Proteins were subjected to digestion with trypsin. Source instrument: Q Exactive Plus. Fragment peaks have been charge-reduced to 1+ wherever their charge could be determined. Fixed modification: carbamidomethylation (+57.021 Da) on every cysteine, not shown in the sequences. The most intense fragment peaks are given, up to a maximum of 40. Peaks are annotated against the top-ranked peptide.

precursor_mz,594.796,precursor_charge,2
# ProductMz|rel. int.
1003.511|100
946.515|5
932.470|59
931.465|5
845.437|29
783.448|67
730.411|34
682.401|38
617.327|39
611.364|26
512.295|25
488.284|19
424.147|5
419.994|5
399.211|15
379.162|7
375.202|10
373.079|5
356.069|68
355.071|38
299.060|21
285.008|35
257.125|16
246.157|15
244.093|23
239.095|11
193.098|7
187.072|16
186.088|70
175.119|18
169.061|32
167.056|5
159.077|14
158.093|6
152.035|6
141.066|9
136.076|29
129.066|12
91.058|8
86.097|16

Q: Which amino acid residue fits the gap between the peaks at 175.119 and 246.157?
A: A gap of 71.038 fits alanine (A), residue mass 71.037.

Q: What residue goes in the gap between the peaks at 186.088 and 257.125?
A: The residue mass of alanine (A) is 71.037, which matches the gap of 71.037.

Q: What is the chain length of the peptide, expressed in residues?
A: Peptide length = 11 residues.

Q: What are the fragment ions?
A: y1 = 175.119, y2 = 246.157, y3 = 375.202, y4 = 488.284, y5 = 617.327, y6 = 730.411, y7 = 845.437, y8 = 932.470, y9 = 1003.511, b2 = 186.088, b3 = 257.125, b2-NH3 = 169.061, a2 = 158.093, internal AS-H2O = 141.066, internal AS = 159.077, imm(L/I) = 86.097

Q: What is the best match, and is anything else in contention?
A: GQASDIEIEAR
Assignment confidence: 99%
Lower-ranked matches: n/a

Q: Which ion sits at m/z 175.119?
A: The peak at m/z 175.119 is y1: the last residue (R), charge 1+.

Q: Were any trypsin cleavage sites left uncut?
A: No site was missed.

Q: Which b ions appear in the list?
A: b2 and b3.

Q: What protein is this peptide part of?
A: ATP-dependent Clp protease proteolytic subunit (clpP, A0A7H8U9U3), residues 132 to 142.